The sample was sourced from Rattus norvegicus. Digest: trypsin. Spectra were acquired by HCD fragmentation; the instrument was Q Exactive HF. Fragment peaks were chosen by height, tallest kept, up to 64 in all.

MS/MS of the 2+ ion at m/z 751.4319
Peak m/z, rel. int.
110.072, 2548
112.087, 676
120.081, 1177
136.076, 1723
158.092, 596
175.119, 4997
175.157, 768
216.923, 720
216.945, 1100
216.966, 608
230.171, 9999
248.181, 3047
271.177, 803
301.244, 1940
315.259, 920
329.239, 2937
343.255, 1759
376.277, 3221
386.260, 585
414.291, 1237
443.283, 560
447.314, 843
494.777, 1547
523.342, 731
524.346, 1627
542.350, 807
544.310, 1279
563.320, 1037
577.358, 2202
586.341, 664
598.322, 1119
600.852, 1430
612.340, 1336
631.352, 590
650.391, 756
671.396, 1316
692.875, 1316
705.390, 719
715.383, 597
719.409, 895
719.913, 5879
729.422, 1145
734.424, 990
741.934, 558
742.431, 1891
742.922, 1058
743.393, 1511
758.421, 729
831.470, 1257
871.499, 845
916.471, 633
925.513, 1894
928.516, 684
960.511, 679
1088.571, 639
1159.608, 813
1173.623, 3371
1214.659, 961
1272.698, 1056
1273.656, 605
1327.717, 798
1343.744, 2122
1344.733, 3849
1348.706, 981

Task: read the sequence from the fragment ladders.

The precursor appears at m/z 751.4319 with charge 2+; its neutral mass is 1500.849 Da.

y series, C-terminal residue first, counted from water plus a proton (19.018):
y1 175.119: +156.101 = R
y? 631.352: +456.233 = an unassigned stretch
y? 831.470: +200.118 = a mass that would fit L/I + S, or T + V
y? 960.511: +129.041 = possibly E
y? 1173.623: +213.112 = a mass that would fit G + R, or N + V
The last y ion falls 328.23 short of MH+, which corresponds to V with the terminal +229.16

The b series is read from the N-terminus and starts from a proton (1.007):
b1 329.239: +328.232 = V with the terminal +229.16
b2 386.260: +57.021 = G
b3 443.283: +57.023 = G
b4 542.350: +99.067 = V
b5 671.396: +129.046 = possibly E
b6 758.421: +87.025 = S
b? 1214.659: +456.238 = an unassigned stretch
Beyond the last b ion, up to the whole peptide (MH+, less water): 269.19 = a mass that would fit L/I + R

The complement of y 631.352 lies 113.09 from b 758.421: L/I
The complement of y 631.352 lies 343.15 from b 1214.659: an unassigned stretch
The complement of y 175.119 lies 113.09 from b 1214.659: L/I

Partial sequence: (tmt)-VGGV<gap 129.046>SL<gap 343.15>LR. Each L may be isoleucine.

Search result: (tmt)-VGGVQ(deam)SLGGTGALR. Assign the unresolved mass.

The gap of 129.046 is Q(deam), calculated 129.043.
The gap of 343.15 is GGTGA, calculated 343.149.
Whole peptide: calculated 1500.846 Da, measured 1500.849.

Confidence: 0.99
Peak assignments: 112.087 -> immonium R-17, 158.092 -> y1-17, 175.119 -> y1, 230.171 -> whole tag, 271.177 -> y2-17, 301.244 -> a1, 329.239 -> b1, 386.260 -> b2, 443.283 -> b3, 542.350 -> b4, 631.352 -> y7, 671.396 -> b5, 742.431 -> precursor-18^2+, 742.922 -> precursor-17^2+, 758.421 -> b6, 831.470 -> y9, 960.511 -> y10, 1173.623 -> y13, 1214.659 -> b12